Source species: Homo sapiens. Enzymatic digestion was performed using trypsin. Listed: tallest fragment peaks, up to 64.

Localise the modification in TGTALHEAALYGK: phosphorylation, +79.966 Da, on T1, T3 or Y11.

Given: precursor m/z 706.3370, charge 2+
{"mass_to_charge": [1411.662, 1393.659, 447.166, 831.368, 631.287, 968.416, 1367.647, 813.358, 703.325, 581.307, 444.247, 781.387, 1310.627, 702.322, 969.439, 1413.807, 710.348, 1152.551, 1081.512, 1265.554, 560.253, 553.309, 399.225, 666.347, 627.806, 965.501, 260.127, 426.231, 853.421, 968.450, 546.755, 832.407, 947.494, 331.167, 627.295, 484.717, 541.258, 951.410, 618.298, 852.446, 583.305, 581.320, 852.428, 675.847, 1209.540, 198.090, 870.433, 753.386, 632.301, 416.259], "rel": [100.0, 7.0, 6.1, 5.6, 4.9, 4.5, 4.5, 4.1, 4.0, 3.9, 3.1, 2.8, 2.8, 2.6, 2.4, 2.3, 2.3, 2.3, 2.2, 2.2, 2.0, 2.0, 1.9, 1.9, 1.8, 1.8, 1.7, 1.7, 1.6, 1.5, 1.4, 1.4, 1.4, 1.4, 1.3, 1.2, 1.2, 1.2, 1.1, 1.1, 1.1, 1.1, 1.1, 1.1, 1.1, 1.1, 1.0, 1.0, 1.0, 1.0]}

When tested against y3 at 447.166, y5 at 631.287 and y7 at 831.368, the placement at Y11 holds and the placement at T3 does not. Checked against y3 at 447.166, y5 at 631.287 and y7 at 831.368: Y11 fits, no fit for T1. The modification lies on Y11, hence TGTALHEAALY(ph)GK.

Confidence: 0.99
Annotated peaks: b3 260.127, b4 331.167, b5-H2O 426.231, b5 444.247, y3 447.166, y8 2+ 484.717, y9 2+ 541.258, a6 553.309, y4 560.253, b6 581.307, y11-H2O 2+ 618.298, y11 2+ 627.295, y5 631.287, y6 702.322, b7 710.348, b8 781.387, y7-H2O 813.358, y7 831.368, b9 852.428, b10-H2O 947.494, y8-NH3 951.410, b10 965.501, y8 968.416, y9 1081.512, y10 1152.551, b12 1265.554, y12 1310.627, precursor 1411.662